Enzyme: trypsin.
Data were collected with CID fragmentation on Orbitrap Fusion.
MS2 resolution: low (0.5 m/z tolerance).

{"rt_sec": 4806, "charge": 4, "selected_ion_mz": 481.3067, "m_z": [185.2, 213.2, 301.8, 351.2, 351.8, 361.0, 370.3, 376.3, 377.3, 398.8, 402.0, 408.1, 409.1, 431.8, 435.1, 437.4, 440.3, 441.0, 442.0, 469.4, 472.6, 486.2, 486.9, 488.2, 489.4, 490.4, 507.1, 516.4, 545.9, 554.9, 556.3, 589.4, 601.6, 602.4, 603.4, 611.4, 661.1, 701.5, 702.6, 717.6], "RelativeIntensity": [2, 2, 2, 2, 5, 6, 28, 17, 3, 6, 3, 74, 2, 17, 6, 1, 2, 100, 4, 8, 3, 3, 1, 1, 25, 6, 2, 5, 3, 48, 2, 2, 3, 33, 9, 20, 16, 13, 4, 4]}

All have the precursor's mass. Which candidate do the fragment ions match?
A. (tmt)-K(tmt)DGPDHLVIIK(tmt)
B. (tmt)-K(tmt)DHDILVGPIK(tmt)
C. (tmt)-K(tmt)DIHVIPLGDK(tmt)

(tmt)-K(tmt)DGPDHLVIIK(tmt), listed as A. Matched b and y ions per candidate: 16 for A, 7 for B and 9 for C.

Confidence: confident
Fragment matches: 376.3 (y1) | 489.4 (y2) | 602.4 (y3) | 701.5 (y4) | 486.2 (b5 2+) | 554.9 (b6 2+) | 370.3 (b6 3+) | 661.1 (b8 2+) | 441.0 (b8 3+) | 717.6 (b9 2+) | 545.9 (b6-H2O 2+) | 408.1 (y5 2+ or b7 3+) | 377.3 (y1 iso1) | 490.4 (y2 iso1) | 603.4 (y3 iso1)